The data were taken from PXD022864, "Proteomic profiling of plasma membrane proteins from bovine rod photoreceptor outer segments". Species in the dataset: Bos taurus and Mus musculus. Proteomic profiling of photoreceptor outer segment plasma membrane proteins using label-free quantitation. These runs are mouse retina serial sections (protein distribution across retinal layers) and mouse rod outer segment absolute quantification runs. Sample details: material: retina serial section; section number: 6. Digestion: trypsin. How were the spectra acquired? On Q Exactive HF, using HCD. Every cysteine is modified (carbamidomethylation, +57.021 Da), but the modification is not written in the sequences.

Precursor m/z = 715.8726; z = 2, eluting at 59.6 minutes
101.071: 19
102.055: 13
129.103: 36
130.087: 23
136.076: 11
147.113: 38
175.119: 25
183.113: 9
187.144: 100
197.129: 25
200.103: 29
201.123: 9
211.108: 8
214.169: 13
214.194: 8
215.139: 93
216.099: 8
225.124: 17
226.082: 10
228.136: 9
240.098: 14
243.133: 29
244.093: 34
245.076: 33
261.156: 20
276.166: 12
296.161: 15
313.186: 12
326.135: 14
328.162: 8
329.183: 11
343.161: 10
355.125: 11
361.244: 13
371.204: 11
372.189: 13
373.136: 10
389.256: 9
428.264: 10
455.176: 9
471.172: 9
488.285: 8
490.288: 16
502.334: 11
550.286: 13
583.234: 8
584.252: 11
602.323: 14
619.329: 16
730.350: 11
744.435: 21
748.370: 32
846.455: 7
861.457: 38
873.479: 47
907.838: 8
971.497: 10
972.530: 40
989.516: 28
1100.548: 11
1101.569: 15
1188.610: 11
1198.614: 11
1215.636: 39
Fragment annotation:
| m/z | ion |
|---|---|
| 101.071 | imm. Q |
| 102.055 | a(1) |
| 129.103 | y(1)-H2O |
| 130.087 | y(1)-NH3 |
| 147.113 | y(1) |
| 215.139 | a(2) |
| 225.124 | b(2)-H2O |
| 243.133 | b(2) |
| 296.161 | b(3)-H2O |
| 313.186 | int(LAQ) |
| 328.162 | int(AQQ) |
| 361.244 | y(3) |
| 490.288 | y(4) |
| 550.286 | y(9)-H2O++ |
| 619.329 | y(5) |
| 748.370 | y(6) |
| 861.457 | y(7) |
| 971.497 | y(8)-H2O |
| 989.516 | y(8) |
| 1100.548 | y(9)-NH3 |
| 1188.610 | y(10) |
ID: ELAQQIEEETIK (99%)
Molecular formula: C61H103N15O24
Error: +0.4 ppm
Intensity explained: 40%
Bond coverage: 8 of 11
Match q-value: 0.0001
Neutral mass: 1429.731 Da
Order taken from the database: E1-L2, A3-Q4, T10-I11